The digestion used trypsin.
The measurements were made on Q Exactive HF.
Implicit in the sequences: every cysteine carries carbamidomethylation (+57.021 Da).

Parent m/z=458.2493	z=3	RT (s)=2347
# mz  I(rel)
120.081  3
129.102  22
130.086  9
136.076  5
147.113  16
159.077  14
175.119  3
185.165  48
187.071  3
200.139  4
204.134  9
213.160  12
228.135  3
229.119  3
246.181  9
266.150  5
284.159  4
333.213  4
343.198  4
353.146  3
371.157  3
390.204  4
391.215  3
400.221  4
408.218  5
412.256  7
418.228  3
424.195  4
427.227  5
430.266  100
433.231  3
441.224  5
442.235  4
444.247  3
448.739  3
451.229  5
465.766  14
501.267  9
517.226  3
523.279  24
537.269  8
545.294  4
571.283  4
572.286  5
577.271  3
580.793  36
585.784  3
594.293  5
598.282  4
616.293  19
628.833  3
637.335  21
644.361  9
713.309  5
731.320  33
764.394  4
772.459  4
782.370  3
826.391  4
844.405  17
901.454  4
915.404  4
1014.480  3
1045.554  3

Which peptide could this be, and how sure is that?
VLDN[Deamidated]GTKVDPSVK - almost certain, 99%

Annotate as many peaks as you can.
129.102 y1-H2O, 130.086 y1-NH3, 147.113 y1, 159.077 internal GT, 185.165 a2, 213.160 b2, 229.119 internal LD, 246.181 y2, 266.150 internal PSV-H2O, 284.159 internal PSV, 333.213 y3, 343.198 internal KVD, 412.256 y4-H2O, 430.266 y4, 444.247 internal TKVD, 465.766 y9++, 523.279 y10++, 545.294 y5, 572.286 y11-NH3++, 580.793 y11++, 637.335 y12++, 644.361 y6, 772.459 y7, 1045.554 y10

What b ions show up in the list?
b2.